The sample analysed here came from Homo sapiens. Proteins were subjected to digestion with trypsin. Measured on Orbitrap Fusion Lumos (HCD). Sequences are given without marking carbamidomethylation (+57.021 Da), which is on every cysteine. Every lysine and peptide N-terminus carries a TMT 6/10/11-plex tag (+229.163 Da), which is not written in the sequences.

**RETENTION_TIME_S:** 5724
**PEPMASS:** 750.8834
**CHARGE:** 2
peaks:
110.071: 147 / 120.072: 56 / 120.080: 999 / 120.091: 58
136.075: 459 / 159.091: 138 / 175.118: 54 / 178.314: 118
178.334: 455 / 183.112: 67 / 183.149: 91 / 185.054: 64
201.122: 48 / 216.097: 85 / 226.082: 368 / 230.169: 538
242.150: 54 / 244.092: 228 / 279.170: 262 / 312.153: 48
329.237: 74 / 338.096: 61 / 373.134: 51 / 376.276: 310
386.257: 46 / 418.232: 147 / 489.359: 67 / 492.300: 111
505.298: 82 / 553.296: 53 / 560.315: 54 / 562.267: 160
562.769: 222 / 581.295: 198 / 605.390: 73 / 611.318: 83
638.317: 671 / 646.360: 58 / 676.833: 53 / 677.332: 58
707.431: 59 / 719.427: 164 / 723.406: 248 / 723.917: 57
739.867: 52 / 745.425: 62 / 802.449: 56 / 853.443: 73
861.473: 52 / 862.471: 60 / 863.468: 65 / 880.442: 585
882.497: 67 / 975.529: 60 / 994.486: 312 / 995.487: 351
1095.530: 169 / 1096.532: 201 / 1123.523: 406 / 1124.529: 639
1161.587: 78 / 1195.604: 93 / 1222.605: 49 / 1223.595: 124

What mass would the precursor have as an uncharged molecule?
Applying (m/z − 1.00728) × 2 yields 1499.752 Da.

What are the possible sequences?
1. GMYGIENEVFL, probability 99%

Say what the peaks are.
120.080 = F immonium, 136.075 = Y immonium, 230.169 = cleaved tag, 279.170 = y2, 373.134 = int(ENE), 418.232 = b2, 553.296 = a3, 581.295 = b3, 638.317 = b4, 880.442 = b6, 994.486 = b7, 995.487 = b7 isotope, 1095.530 = a8, 1096.532 = a8 isotope, 1123.523 = b8, 1222.605 = b9

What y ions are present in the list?
y2.